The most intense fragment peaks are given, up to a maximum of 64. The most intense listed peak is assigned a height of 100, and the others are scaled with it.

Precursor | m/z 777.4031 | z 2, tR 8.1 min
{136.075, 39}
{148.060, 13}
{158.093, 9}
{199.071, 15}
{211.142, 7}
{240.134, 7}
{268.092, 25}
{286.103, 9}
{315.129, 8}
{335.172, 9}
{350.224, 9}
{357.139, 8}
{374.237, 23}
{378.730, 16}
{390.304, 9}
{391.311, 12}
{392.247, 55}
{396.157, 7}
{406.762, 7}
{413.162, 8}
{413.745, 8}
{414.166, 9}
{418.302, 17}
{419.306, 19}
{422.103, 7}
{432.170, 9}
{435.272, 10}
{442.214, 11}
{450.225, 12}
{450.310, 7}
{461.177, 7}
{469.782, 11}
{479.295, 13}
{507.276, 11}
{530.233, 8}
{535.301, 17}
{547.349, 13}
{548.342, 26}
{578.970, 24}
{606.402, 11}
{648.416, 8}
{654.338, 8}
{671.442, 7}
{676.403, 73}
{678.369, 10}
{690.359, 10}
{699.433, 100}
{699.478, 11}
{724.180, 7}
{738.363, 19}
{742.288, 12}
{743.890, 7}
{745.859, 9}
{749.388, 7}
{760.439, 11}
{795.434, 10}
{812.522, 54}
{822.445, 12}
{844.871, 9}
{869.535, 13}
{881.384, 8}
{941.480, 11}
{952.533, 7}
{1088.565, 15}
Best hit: (+304.21)-SPPLIGSESAYE (65%) or none of these (35%)
Precursor neutral mass: 1552.792 Da
Peaks accounted for:
| m/z | ion |
|---|---|
| 136.08 | imm Y |
| 148.06 | y1 |
| 392.25 | b1 |
| 671.44 | a4 |
| 699.43 | b4 |
| 742.29 | y7 |
| 812.52 | b5 |
| 869.54 | b6 |

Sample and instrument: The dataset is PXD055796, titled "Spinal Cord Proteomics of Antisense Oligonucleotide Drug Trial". The sample originates from Homo sapiens. Peptides were produced with trypsin as the protease. The measurements used Orbitrap Astral as the mass spectrometer and HCD for fragmentation.